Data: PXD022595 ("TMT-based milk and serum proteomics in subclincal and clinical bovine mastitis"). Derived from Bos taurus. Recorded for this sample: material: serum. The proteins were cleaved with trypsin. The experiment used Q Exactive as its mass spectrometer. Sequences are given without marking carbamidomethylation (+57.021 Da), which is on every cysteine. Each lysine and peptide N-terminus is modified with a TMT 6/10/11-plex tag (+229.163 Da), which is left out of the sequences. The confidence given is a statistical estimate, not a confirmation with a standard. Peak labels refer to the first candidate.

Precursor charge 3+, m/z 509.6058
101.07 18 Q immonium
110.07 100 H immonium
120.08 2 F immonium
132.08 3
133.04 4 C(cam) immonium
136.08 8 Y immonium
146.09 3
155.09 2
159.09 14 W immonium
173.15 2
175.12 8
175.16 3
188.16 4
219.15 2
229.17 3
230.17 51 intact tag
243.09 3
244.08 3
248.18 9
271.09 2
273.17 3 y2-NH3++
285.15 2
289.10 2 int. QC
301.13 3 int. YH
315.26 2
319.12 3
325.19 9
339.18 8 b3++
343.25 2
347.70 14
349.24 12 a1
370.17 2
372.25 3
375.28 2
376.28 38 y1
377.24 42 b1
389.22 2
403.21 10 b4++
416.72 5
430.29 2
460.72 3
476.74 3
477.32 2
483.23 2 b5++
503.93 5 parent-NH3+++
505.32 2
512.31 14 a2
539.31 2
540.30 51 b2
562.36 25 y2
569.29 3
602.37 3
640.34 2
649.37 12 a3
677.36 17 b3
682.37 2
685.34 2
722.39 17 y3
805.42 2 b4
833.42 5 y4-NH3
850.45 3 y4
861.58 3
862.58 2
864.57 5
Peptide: FYHQCWK, probability 99%
Modified residues: only the fixed ones; Molecular formula: C67[13C]8H105N15[15N]2O15S; Monoisotopic mass: 1525.7906 Da; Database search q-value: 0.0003; From protein: CD59 glycoprotein (CD59, Q32PA1); Organism: Bos taurus; Precursor neutral mass: 1525.796 Da; Order not fixed by the main ion series: none